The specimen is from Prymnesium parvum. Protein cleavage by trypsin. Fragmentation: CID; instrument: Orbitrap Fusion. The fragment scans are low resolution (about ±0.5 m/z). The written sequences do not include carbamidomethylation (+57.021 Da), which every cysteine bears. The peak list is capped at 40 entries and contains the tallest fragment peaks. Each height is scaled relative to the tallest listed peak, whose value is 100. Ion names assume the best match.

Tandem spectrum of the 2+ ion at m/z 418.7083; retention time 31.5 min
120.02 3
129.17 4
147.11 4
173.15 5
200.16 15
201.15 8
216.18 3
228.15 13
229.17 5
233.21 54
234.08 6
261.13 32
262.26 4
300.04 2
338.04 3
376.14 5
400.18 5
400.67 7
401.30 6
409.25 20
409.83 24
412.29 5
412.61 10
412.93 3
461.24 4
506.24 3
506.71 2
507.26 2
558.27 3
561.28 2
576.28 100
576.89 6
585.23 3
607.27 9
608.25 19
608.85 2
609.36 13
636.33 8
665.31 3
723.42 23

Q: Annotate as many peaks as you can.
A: 147.11 -> y_1 +K, 461.24 -> y_4 +QAD, 576.28 -> y_5 +D, 723.42 -> y_6 +F, 261.13 -> b_2 +LF, 376.14 -> b_3 +D, 129.17 -> y_1-H2O, 233.21 -> a_2, 409.83 -> prec-H2O^2, 120.02 -> imm. F

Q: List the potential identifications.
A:
#1 LFDQADK [99%]

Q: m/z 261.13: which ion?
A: It is b_2 at m/z 261.13: the first 2 residues (LF), charge 1+.

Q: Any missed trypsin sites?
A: No missed cleavages.